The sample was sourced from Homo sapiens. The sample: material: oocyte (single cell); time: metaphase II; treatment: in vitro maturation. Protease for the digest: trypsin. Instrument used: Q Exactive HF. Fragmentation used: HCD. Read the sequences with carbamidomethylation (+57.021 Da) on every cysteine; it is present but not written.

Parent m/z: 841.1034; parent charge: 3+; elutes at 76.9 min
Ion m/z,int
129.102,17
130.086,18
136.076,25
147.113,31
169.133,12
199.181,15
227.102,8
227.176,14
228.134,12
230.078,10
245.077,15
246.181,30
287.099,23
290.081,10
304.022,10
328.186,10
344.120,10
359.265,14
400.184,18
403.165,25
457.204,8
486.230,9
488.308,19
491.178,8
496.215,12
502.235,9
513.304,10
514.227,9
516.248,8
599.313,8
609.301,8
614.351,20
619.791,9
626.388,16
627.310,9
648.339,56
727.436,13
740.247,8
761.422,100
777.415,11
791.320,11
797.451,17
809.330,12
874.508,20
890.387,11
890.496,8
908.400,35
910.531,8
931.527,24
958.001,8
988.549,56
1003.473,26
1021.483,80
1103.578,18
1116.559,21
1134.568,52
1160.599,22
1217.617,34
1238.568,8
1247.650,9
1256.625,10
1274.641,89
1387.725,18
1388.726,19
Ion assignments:
m/z 147.113: y1
m/z 246.181: y2
m/z 359.265: y3
m/z 488.308: y4
m/z 648.339: y5
m/z 761.422: y6
m/z 874.508: y7
m/z 931.527: y8
m/z 988.549: y9
m/z 1103.578: y10
m/z 1160.599: y11
m/z 1217.617: y12
m/z 1274.641: y13
m/z 1387.725: y14
m/z 245.077: b2
m/z 809.330: b7
m/z 908.400: b8
m/z 1021.483: b9
m/z 1134.568: b10
m/z 1247.650: b11
m/z 129.102: y1-H2O
m/z 130.086: y1-NH3
m/z 1256.625: y13-H2O
m/z 491.178: b4-H2O
m/z 791.320: b7-H2O
m/z 890.387: b8-H2O
m/z 1003.473: b9-H2O
m/z 502.235: b9-H2O++
m/z 1116.559: b10-H2O
m/z 199.181: LI-CO internal
m/z 227.176: LI internal
m/z 228.134: LGG internal
m/z 230.078: GGD internal
m/z 287.099: GGGD internal
m/z 290.081: CE internal
m/z 328.186: DVL internal
m/z 403.165: LCE internal
m/z 516.248: ILCE internal
m/z 136.076: imm. Y
m/z 1388.726: y14 isotope
Peptide call: EDYTGKDVLILGGGDGGILCEIVK
ID confidence: 99%
Modified residues: only the fixed ones
Mass error: +4.0 ppm
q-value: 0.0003
Organism: Homo sapiens
Precursor neutral mass: 2520.288 Da